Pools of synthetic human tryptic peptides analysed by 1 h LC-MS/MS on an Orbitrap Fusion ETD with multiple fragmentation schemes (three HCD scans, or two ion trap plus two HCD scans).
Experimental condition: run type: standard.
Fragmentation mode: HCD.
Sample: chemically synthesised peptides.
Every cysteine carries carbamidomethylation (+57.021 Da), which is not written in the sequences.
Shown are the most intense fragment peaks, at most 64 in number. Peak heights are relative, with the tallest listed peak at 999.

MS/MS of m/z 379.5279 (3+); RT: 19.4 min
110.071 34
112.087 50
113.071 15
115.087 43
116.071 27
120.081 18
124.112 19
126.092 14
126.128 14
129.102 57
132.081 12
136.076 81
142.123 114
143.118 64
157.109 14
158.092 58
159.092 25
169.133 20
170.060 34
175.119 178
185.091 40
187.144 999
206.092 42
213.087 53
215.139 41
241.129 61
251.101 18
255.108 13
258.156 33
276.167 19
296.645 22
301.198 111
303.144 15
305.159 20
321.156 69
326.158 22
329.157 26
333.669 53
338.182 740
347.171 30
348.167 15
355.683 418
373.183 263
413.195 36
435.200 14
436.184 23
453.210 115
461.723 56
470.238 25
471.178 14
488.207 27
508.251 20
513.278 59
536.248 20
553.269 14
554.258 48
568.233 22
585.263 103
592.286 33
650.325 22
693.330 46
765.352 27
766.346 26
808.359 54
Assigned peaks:
175.119: y1 +R
338.182: y2 +Y
453.210: y3 +D
305.159: y4^2 +R
355.683: y5^2 +T
413.195: y6^2 +D
461.723: y7^2 +P
215.139: b2 +TI
157.109: y1-H2O
158.092: y1-NH3
321.156: y2-NH3
435.200: y3-H2O
436.184: y3-NH3
592.286: y4-NH3
296.645: y4-NH3^2
693.330: y5-NH3
347.171: y5-NH3^2
808.359: y6-NH3
187.144: a2
185.091: internal PD-CO
213.087: internal PD
258.156: internal TR
373.183: internal DTR
470.238: internal PDTR
488.207: internal DTRD
536.248: internal TRDY
585.263: internal PDTRD
112.087: immonium R-NH3
136.076: immonium Y
Assignment: TIPDTRDYR
Assignment confidence: 99%
Next best: -
Chemical formula: C48H77N15O17; Calculated monoisotopic mass: 1135.5622 Da; Mass error: -0.3 ppm; Measured neutral mass: 1135.562 Da; Residues whose order the peaks leave open: T1-I2